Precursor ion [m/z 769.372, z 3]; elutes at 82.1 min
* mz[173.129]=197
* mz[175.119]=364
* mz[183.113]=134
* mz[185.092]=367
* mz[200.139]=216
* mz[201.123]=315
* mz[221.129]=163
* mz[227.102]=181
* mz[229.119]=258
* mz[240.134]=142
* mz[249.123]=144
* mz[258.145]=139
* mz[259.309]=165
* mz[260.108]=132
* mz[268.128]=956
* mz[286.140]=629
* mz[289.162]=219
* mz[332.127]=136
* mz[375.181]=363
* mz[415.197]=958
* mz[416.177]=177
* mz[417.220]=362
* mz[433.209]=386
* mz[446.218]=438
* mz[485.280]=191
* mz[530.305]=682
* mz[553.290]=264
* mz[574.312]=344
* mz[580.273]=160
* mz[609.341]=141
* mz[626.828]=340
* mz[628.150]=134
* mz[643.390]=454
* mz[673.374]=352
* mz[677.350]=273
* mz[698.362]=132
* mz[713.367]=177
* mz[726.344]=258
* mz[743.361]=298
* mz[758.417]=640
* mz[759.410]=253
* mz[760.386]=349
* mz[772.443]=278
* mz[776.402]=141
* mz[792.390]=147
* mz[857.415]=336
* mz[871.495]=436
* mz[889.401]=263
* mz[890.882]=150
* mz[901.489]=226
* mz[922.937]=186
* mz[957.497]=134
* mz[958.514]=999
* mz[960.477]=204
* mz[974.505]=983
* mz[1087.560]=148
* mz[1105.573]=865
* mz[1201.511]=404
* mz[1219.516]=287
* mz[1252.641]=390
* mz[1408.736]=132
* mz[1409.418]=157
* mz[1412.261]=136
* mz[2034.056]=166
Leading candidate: MFHPNVYADGSICLDILQNR
Confidence in the match: very high
Modified residues: none
Formula: C101H156N28O30S2
Calculated monoisotopic mass: 2305.0984 Da
Bonds covered: 12 of 19
Measured neutral mass: 2305.094 Da
Order taken from the database: M1-H3, P4-V6, A8-S11
Peak identities: {"y1": 175.12, "internal GSI-18": 240.13, "internal GSI": 258.15, "y2": 289.16, "internal CLD": 332.13, "b3": 416.18, "y3": 417.22, "y4": 530.31, "y5": 643.39, "b6": 726.34, "y6": 758.42, "y7": 871.50, "b7": 889.40, "y8-17": 957.50, "y8": 974.51, "b11-18": 1201.51, "b11": 1219.52}

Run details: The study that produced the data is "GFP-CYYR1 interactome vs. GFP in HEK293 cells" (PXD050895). The sample material stems from Homo sapiens. Sample conditions: strain: HEK293; material: cell lysate; extract: GFP-Trap affinity pull-down. The digesting enzyme was trypsin. Note that the data were acquired on Q Exactive HF-X with HCD fragmentation.